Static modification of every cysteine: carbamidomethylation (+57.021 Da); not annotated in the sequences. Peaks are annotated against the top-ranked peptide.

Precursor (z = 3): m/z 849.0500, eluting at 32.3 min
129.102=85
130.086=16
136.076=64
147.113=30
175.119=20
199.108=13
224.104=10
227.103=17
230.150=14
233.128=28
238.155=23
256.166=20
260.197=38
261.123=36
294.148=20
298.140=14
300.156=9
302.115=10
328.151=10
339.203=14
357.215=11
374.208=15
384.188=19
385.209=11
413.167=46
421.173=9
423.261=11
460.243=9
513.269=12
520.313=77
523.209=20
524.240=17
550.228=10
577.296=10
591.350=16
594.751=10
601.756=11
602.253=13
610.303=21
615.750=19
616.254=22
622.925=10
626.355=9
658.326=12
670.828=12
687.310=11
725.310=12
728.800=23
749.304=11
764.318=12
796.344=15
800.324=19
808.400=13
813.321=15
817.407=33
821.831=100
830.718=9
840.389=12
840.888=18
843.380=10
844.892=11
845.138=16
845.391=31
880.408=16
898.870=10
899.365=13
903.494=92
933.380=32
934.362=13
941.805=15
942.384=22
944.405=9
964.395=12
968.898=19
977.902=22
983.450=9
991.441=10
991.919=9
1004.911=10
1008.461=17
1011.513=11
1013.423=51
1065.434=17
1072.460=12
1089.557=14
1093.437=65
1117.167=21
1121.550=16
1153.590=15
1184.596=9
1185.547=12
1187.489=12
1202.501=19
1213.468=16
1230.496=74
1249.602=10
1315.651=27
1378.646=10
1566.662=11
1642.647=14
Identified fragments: y1 147.113; y2 260.197; y3 423.261; y4 520.313; y5 591.350; y9 903.494; y11 1089.557; y13 1315.651; y13^2 658.326; b3 523.209; b5 749.304; b7 964.395; b8 1093.437; b9 1230.496; b9^2 615.750; b11^2 728.800; b12^2 764.318; b13 1642.647; b13^2 821.831; b15^2 898.870; b16^2 942.384; b17^2 977.902; b18^2 1013.423; y1-H2O 129.102; y1-NH3 130.086; b4-H2O 602.253; b9-NH3 1213.468; b13-NH3^2 813.321; b16-H2O^2 933.380; b17-H2O^2 968.898; b18-NH3^2 1004.911; a9 1202.501; prec-NH3^3 843.380; int PE-CO 199.108; int PE 227.103; int PY-CO 233.128; int PY 261.123; int PEA 298.140; int PYL 374.208; int PGSAA 384.188; int PEAD 413.167; imm(Y) 136.076; b9^2+i 616.254; b15^2+i 899.365
First choice: (+43.01)-YCRPESQEHPEADPGSAAPYLK
Reliability: almost certain
Next best: -
Modified residues: carbamylation on the N-terminus
Elemental formula: C109H161N31O38S
Monoisotopic mass: 2544.1340 Da
Share of listed intensity explained: 63%
Cleavages seen: 15 of 21
Taxon: Homo sapiens
Order not fixed by the main ion series: Y1-R3, P4-E5, S6-Q7, P10-E11, P14-G15

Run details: Derived from Homo sapiens. Conditions of this sample: clinical group: histologically normal; time: adult; material: natural killer cells; extract: basic reversed-phase peptide fractionation; method: basic reversed-phase fractionation, LTQ Orbitrap Elite; fraction: 17. Cleaved with trypsin. Ion dissociation was performed by HCD.